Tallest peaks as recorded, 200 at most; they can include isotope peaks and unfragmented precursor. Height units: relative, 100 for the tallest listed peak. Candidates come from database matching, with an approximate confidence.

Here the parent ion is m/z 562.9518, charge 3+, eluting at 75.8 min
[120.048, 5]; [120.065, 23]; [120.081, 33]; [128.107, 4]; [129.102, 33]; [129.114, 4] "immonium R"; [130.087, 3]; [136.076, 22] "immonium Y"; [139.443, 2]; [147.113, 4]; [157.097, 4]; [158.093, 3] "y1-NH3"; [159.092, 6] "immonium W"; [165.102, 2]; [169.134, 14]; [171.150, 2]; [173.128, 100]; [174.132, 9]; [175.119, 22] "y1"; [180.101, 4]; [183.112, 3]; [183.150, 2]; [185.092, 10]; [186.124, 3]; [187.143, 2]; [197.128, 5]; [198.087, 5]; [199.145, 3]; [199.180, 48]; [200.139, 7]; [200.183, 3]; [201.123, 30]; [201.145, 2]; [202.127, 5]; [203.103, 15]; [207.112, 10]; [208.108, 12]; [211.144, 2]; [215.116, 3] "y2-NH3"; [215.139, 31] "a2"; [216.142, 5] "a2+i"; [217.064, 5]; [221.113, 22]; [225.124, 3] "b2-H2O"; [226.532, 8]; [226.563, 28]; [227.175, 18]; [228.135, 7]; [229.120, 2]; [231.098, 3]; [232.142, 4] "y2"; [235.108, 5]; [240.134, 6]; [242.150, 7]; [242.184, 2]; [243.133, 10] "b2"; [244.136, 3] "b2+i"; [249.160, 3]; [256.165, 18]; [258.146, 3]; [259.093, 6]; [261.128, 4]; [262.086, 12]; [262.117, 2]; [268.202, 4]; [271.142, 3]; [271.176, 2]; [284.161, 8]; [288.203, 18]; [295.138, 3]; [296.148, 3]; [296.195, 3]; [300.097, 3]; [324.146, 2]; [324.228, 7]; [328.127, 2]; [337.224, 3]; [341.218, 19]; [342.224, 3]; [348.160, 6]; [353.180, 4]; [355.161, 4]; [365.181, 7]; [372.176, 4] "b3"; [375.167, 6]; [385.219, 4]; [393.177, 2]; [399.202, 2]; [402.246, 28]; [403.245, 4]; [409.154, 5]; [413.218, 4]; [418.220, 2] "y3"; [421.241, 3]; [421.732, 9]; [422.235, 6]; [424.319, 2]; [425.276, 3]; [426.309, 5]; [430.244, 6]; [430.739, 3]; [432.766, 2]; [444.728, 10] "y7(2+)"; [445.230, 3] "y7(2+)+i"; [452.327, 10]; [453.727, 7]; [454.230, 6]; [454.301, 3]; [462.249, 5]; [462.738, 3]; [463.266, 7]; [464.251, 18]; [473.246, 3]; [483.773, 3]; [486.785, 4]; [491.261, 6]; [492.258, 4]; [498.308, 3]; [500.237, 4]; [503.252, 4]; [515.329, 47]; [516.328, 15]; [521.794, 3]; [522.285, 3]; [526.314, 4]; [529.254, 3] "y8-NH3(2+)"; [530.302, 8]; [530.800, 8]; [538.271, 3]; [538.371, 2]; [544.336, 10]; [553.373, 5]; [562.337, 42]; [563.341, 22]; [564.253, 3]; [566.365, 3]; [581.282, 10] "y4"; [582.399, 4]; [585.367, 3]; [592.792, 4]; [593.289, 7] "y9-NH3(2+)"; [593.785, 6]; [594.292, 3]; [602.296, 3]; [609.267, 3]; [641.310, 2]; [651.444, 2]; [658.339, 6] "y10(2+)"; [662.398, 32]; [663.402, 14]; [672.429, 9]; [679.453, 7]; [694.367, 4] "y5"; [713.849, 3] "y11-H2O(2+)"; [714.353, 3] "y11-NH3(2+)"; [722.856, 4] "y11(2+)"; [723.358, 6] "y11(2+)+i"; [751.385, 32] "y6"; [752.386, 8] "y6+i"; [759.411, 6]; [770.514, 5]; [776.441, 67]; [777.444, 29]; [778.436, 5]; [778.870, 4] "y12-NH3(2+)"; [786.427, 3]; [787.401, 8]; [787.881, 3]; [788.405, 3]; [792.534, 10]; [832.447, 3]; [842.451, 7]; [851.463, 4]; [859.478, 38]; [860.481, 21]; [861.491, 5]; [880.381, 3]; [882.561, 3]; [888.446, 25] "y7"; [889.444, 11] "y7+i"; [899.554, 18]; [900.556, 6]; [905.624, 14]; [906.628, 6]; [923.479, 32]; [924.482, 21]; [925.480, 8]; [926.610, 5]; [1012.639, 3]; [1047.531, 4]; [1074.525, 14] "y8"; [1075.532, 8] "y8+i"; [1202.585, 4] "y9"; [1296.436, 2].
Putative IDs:
* IEEIQWHGIYWGR	very strong, 99%
Chemical formula: C80H111N21O20 | Theoretical neutral mass: 1685.8314 Da | Error: +1.3 ppm | Share of listed intensity explained: 16% | Organism: Fervidobacterium pennivorans | Neutral mass: 1685.834 Da

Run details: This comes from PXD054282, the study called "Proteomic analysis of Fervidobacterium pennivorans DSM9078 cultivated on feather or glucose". Sample: Fervidobacterium pennivorans DSM 9078. Peptides were generated by digestion with trypsin. Instrument of acquisition: Orbitrap Exploris 480.